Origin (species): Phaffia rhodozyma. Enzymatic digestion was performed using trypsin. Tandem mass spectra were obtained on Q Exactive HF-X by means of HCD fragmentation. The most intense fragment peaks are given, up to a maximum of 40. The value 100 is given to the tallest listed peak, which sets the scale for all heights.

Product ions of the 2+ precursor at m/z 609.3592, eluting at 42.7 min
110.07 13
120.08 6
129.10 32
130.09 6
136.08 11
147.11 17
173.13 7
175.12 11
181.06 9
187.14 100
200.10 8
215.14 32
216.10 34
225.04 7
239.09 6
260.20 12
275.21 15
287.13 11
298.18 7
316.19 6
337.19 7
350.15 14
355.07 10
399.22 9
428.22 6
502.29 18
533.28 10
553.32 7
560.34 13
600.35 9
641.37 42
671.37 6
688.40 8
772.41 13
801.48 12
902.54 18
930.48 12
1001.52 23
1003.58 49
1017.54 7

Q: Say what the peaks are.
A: 187.14 is a2+ | 1003.58 is y9+ | 215.14 is b2+ | 129.10 is y1-H2O+ | 902.54 is y8+ | 502.29 is y9++ | 147.11 is y1+ | 275.21 is y2+ | 560.34 is y5+ | 801.48 is y7+ | 399.22 is b4-H2O+ | 600.35 is parent-H2O++ | 688.40 is y6+ | 298.18 is b3-H2O+ | 316.19 is b3+ | 671.37 is y6-NH3+ | 130.09 is y1-NH3+

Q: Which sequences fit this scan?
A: TLTTLQGLDKK (very strong)